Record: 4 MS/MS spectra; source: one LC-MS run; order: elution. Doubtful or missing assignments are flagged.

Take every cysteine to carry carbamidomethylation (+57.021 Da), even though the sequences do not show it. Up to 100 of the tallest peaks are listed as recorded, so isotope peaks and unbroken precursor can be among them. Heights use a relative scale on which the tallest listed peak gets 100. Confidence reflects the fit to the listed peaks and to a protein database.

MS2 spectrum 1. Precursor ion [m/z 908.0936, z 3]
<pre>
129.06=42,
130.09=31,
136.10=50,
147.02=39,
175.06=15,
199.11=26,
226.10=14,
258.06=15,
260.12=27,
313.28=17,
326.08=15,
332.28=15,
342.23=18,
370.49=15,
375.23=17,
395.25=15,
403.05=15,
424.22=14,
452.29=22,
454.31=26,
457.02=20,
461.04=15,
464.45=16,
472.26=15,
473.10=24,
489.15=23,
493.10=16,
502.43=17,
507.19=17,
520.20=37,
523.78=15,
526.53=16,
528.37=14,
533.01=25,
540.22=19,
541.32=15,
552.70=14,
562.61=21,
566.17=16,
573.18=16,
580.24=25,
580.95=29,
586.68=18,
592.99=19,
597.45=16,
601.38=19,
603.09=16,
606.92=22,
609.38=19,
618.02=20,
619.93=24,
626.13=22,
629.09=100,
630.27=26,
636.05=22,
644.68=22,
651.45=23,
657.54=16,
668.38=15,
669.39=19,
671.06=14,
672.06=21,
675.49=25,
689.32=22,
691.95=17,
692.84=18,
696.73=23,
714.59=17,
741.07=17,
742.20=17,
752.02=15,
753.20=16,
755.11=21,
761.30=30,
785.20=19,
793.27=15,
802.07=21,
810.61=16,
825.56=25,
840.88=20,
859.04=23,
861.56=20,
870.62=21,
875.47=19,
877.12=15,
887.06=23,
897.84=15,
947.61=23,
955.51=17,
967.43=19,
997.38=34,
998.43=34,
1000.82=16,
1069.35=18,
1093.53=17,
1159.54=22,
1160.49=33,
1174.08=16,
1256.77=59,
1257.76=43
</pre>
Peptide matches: {"KIKS(+79.97)STSVQSSAT(+79.97)PPSNTSSNPDIK selected as M+1": "speculative", "KIKSS(+79.97)TSVQSSAT(+79.97)PPSNTSSNPDIK selected as M+1": "speculative", "KIKSSTS(+79.97)VQSSAT(+79.97)PPSNTSSNPDIK selected as M+1": "speculative", "KIKSSTSVQSS(+79.97)AT(+79.97)PPSNTSSNPDIK selected as M+1": "speculative"}
Same sequence; the site is what is uncertain.
Fragment assignments, taking the likeliest candidate:
147.02	y(1)
260.12	y(2)
375.23	y(3)
472.26	y(4)
861.56	y(8)
1159.54	y(11)
1256.77	y(12)
629.09	y(12)++
755.11	y(14)++
955.51	y(18)++
1174.08	b(22)++
129.06	y(1)-H2O
342.23	a(3)
520.20	b(9)++ or b(4)-NH3
1257.76	y(12) 13C

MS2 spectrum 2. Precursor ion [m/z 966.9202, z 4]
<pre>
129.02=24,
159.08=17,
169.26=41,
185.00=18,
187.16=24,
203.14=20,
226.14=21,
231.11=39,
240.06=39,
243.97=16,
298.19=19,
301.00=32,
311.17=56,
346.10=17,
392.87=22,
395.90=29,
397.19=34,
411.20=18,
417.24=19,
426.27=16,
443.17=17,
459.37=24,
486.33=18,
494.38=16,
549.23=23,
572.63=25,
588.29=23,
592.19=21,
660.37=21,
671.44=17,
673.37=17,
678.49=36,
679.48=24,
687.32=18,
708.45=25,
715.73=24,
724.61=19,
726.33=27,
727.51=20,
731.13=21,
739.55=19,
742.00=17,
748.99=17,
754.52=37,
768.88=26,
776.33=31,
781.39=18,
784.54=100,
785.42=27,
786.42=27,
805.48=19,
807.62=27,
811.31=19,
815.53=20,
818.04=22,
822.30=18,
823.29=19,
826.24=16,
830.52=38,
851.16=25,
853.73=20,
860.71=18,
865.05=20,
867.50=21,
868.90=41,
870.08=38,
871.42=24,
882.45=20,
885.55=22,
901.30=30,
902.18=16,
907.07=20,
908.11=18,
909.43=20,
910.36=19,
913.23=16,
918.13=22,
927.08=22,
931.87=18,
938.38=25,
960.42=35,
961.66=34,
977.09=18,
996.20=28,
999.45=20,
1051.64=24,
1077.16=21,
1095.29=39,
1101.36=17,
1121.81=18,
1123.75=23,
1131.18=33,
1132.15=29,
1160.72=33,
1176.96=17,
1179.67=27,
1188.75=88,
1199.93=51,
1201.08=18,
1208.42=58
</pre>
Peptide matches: {"TETT(+79.97)PDNVGQDIPVNAHS(+79.97)VHEECSSNTPVEINGR selected as M+1": "speculative", "TET(+79.97)T(+79.97)PDNVGQDIPVNAHSVHEECSSNTPVEINGR selected as M+1": "speculative", "TETT(+79.97)PDNVGQDIPVNAHSVHEECS(+79.97)SNTPVEINGR selected as M+1": "speculative", "TETT(+79.97)PDNVGQDIPVNAHSVHEECSS(+79.97)NTPVEINGR selected as M+1": "speculative"}
Same sequence; the site is what is uncertain.
Fragment assignments, taking the likeliest candidate:
346.10	y(3)
459.37	y(4)
588.29	y(5)
687.32	y(6)
784.54	y(7)
392.87	y(7)++
885.55	y(8)
999.45	y(9)
1208.42	y(21)++
231.11	b(2)
938.38	b(8)
592.19	b(5)-H2O
203.14	a(2)
785.42	y(7) 13C

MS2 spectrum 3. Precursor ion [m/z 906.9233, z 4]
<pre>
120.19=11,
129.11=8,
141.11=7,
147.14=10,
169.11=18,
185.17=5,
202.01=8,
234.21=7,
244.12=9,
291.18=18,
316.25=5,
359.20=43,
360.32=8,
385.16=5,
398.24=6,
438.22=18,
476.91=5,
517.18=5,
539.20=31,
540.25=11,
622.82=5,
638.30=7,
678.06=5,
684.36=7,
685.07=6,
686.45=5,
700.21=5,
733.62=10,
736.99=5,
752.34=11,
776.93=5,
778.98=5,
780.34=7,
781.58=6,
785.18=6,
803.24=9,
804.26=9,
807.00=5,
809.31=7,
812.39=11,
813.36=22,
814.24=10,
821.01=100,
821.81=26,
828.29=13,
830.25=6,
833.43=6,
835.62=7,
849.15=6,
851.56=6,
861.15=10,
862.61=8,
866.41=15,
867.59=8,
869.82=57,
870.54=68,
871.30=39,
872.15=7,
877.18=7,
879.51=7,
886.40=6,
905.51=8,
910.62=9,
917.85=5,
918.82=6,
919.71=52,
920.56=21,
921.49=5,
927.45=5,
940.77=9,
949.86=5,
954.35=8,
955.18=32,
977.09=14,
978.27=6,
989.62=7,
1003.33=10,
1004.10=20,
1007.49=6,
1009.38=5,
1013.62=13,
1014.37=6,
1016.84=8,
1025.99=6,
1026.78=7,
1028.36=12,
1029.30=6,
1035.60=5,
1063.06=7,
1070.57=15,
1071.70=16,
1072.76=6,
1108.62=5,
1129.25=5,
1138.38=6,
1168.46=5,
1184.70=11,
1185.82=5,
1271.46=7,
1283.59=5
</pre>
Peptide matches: {"RS(+79.97)N(+0.98)GQSLSPVRSDSADVPAFSNSNGFNNVTFGSK": "good"}
Theoretical neutral mass: 3623.6278 Da; Bond coverage: 16 of 33; Species: Saccharomyces cerevisiae
Fragment assignments:
147.14	y(1)
234.21	y(2)
291.18	y(3)
438.22	y(4)
539.20	y(5)
638.30	y(6)
752.34	y(7)
866.41	y(8)
1013.62	y(9)
1070.57	y(10)
1184.70	y(11)
733.62	b(13)++
812.39	b(15)++
869.82	b(16)++
919.71	b(17)++
1003.33	b(19)++
398.24	b(4)-H3PO4
813.36	b(8)-H3PO4
684.36	b(13)-H3PO4++
821.01	b(16)-H3PO4++
870.54	b(17)-H3PO4++
910.62	b(17)-H2O++
1071.70	b(21)-H3PO4++ or y(21)-H2O++
120.19	immonium F
540.25	y(5) 13C
814.24	b(8)-H3PO4 13C
867.59	y(8) 13C
1185.82	y(11) 13C

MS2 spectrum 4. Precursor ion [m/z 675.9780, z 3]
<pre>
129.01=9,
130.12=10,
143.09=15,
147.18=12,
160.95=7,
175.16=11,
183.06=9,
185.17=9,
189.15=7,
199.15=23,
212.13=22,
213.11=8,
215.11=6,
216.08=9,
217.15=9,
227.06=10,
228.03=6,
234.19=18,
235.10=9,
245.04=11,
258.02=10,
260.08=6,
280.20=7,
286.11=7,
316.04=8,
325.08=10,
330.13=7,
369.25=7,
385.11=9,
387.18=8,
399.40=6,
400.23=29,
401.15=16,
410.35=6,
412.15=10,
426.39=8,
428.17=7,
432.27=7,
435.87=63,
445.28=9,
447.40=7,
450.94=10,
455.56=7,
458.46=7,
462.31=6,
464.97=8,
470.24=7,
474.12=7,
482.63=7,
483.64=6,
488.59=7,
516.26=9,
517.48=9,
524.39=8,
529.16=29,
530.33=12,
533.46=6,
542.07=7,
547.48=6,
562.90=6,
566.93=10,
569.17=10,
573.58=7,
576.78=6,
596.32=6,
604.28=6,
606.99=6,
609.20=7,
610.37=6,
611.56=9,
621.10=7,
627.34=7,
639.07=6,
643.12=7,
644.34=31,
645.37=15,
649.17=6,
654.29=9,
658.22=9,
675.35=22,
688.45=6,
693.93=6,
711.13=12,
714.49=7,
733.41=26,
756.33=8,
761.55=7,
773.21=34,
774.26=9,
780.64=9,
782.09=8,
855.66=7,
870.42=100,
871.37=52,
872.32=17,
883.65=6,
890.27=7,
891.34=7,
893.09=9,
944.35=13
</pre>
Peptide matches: {"TSSQLS(+79.97)FPNIPEDEPQR selected as M+1": "fair", "TSS(+79.97)QLSFPNIPEDEPQR selected as M+1": "speculative", "TS(+79.97)SQLSFPNIPEDEPQR selected as M+1": "speculative", "T(+79.97)SSQLSFPNIPEDEPQR selected as M+1": "speculative"}
Same sequence; the site is what is uncertain.
Species: Saccharomyces cerevisiae
Fragment assignments, taking the likeliest candidate:
175.16	y(1)
400.23	y(3)
644.34	y(5)
773.21	y(6)
870.42	y(7)
435.87	y(7)++
189.15	b(2)
756.33	y(6)-NH3
733.41	b(7)-H3PO4
387.18	b(4)-NH3 or y(6)++
529.16	y(4) or b(10)-H3PO4++
645.37	y(5) 13C
774.26	y(6) 13C
871.37	y(7) 13C

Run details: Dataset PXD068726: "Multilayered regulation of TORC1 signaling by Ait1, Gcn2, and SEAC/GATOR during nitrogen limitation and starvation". Origin (species): Saccharomyces cerevisiae. Peptides were generated by digestion with trypsin. Measurements were performed with Orbitrap Fusion Lumos as the instrument. Low-resolution MS/MS; allow 0.5 m/z on fragment masses.